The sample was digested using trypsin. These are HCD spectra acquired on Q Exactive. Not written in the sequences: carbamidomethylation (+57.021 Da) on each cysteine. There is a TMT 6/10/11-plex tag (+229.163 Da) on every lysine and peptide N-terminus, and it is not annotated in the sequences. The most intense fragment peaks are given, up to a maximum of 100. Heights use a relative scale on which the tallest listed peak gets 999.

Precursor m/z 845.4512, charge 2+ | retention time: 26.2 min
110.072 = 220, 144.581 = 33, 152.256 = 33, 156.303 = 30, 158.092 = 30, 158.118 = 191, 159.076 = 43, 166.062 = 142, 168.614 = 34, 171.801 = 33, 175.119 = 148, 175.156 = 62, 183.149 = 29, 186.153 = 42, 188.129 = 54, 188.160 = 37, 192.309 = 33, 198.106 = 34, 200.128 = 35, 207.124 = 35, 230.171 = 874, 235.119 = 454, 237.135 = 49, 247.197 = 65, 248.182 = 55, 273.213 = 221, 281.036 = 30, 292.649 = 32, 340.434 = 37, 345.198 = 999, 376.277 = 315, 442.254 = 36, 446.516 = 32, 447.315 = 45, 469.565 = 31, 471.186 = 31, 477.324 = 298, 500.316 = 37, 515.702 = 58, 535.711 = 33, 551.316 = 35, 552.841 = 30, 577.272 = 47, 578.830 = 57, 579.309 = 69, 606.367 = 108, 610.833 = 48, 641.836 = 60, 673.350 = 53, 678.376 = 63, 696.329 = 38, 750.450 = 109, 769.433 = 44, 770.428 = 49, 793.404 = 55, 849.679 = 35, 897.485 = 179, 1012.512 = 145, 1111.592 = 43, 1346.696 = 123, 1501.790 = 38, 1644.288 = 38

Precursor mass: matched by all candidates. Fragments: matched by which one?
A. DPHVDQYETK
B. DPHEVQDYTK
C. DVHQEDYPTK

DPHVDQYETK (A).

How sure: high
Annotation:
ion	m/z
imm H	110.072
int. PH-28	207.124
cleaved tag	230.171
int. PH	235.119
int. HV	237.135
b1	345.198
y1	376.277
b2	442.254
y2	477.324
a3	551.316
int. PHVDQ	577.272
b3	579.309
y3	606.367
y9(2+)	673.350
b4	678.376
y4	769.433
b5	793.404
y5	897.485
y6	1012.512
y7	1111.592